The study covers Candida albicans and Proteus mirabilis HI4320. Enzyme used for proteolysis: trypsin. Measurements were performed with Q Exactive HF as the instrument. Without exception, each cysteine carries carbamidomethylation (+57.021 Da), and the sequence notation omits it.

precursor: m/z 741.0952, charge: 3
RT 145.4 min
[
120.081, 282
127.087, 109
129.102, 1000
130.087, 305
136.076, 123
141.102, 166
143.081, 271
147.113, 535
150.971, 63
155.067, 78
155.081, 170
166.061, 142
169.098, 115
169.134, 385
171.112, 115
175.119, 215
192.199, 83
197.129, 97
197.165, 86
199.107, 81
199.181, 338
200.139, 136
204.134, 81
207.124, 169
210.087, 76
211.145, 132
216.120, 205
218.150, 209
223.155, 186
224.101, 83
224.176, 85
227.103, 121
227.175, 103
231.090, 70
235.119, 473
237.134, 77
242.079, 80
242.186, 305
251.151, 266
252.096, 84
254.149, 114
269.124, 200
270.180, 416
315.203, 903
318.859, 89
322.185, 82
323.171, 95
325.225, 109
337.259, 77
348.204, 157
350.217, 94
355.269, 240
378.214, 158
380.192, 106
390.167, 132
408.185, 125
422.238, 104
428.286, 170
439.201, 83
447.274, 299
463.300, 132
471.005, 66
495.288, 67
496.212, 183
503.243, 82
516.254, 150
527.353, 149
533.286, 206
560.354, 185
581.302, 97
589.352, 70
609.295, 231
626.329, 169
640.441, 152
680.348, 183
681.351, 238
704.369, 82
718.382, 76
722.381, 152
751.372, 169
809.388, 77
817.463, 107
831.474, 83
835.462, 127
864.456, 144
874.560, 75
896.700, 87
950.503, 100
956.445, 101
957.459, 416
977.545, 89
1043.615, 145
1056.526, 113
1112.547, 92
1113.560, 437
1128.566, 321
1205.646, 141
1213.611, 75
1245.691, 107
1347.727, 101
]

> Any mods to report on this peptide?
Modifications to report: none.

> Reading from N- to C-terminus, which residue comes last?
Lysine (K)

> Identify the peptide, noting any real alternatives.
AALGSDVHIILDAAPHIVIPAK (confidence 99%)

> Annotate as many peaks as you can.
y1-H2O = 129.102, y1-NH3 = 130.087, b2 = 143.081, y1 = 147.113, y2-H2O = 200.139, y2 = 218.150, y3 = 315.203, y4 = 428.286, y5 = 527.353, y6 = 640.441, b8 = 751.372, b9 = 864.456, b10 = 977.545, b12 = 1205.646, b14 = 1347.727

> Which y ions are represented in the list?
y1, y2, y3, y4, y5 and y6.

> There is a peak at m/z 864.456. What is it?
m/z 864.456 = b9; the first 9 residues (AALGSDVHI), charge 1+.

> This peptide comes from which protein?
HlyD-family secretion protein (PMI1223, B4ETV3, Proteus mirabilis), residues 264 to 285.

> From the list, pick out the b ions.
b2, b8, b9, b10, b12 and b14.